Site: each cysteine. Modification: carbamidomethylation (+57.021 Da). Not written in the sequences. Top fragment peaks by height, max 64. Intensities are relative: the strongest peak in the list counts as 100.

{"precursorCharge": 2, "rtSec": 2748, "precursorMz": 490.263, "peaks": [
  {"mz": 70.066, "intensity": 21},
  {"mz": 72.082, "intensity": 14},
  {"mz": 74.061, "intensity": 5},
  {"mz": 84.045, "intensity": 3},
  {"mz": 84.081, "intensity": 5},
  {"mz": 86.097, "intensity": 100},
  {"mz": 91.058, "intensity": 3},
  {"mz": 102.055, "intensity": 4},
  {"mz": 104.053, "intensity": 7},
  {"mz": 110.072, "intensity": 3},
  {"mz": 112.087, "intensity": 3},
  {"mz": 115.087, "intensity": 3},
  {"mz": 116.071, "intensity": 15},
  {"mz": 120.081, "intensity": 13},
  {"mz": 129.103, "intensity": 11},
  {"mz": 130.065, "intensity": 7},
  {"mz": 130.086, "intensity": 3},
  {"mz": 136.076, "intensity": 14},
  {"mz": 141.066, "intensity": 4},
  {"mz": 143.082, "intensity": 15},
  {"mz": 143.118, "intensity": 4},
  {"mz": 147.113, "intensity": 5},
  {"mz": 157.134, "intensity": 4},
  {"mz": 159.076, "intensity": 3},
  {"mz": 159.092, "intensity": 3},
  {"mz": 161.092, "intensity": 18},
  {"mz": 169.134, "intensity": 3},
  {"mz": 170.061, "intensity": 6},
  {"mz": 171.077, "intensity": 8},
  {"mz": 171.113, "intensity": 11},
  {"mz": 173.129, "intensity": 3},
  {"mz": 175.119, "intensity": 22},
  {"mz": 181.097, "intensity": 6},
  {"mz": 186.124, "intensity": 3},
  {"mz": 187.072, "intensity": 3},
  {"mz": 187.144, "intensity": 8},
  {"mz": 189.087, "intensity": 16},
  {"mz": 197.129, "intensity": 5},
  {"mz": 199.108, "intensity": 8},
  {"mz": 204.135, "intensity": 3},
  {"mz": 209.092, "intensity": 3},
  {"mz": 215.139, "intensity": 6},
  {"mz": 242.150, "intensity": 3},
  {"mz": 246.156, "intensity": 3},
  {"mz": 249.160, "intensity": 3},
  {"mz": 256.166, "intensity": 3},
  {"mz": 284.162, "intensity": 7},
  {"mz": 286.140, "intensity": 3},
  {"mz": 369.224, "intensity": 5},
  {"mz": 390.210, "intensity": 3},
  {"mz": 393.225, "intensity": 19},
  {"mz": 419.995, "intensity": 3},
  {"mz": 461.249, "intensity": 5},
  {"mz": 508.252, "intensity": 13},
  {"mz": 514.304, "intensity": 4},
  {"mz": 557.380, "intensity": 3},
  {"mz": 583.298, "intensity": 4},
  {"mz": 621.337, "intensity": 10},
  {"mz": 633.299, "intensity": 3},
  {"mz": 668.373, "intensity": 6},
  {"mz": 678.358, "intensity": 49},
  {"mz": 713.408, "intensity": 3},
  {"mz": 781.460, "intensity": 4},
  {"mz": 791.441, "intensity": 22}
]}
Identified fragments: y1 +R at 175.119, y2 +A at 246.156, y3 +F at 393.225, y4 +D at 508.252, y5 +L at 621.337, y6 +G at 678.358, y7 +L at 791.441, b2 +ST at 189.087, b2-H2O at 171.077, b3-H2O at 284.162, a2 at 161.092, int. LG-CO at 143.118, int. LG at 171.113, int. TL-CO at 187.144, int. TL-H2O at 197.129, int. TL at 215.139, int. GLD at 286.140, T immonium at 74.061, L/I immonium at 86.097, R-NH3 immonium at 112.087, F immonium at 120.081
Matches:
1. STLGLDFAR, 99%
Elemental formula: C43H70N12O14
Monoisotopic mass: 978.5134 Da
Matched intensity: 59%
Bonds covered: 7 of 8
Peptide ends: one end was not made by the enzyme

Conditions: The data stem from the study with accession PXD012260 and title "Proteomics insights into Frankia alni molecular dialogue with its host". Organism: Frankia alni ACN14a. Conditions of this sample: strain: ACN14a. Digestion: trypsin. Recorded on Q Exactive.